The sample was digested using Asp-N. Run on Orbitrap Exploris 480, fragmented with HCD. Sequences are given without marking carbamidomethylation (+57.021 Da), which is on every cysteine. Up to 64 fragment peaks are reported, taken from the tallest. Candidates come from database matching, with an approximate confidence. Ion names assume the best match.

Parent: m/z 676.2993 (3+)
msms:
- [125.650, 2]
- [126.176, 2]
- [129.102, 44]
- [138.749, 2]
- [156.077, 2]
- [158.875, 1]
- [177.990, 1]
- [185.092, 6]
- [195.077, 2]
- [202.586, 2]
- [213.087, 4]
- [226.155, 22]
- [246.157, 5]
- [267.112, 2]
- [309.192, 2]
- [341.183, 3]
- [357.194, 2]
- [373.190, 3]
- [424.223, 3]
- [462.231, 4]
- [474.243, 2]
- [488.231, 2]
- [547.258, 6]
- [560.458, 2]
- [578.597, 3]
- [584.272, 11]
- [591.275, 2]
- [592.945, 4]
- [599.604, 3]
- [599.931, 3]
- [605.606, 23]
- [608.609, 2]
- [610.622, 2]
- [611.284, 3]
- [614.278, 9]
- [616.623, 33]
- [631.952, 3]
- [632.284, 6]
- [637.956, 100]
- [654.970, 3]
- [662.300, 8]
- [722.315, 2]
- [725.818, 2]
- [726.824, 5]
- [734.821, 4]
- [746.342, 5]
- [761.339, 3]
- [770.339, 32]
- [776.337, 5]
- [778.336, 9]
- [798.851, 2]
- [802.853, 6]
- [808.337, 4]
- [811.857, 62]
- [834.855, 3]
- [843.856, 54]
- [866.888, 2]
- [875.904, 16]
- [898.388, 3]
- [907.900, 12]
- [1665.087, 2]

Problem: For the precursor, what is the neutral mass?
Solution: 2025.876 Da; that is (m/z − 1.00728) times 3.

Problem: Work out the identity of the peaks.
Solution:
246.16	y2 +RA
462.23	y4 +SE
591.28	y5 +E
722.32	y6 +M
547.26	y9++ +RQS
662.30	y11++ +TE
726.82	y12++ +E
770.34	y13++ +S
843.86	y14++ +M[Oxidation]
907.90	y15++ +K
605.61	y15+++
637.96	y16+++ +P
213.09	b2 +DP
341.18	b3 +K
761.34	y13-H2O++
811.86	y14-CH4SO++
834.86	y14-H2O++
875.90	y15-CH4SO++
195.08	b2-H2O
424.22	b4-CH4SO
185.09	a2
654.97	parent-CH4SO+++
373.19	internal-PKM[Oxidation]

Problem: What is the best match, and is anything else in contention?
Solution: DPKM[Oxidation]SETERQSMESERA
Match probability: 99%
Lower-ranked matches: -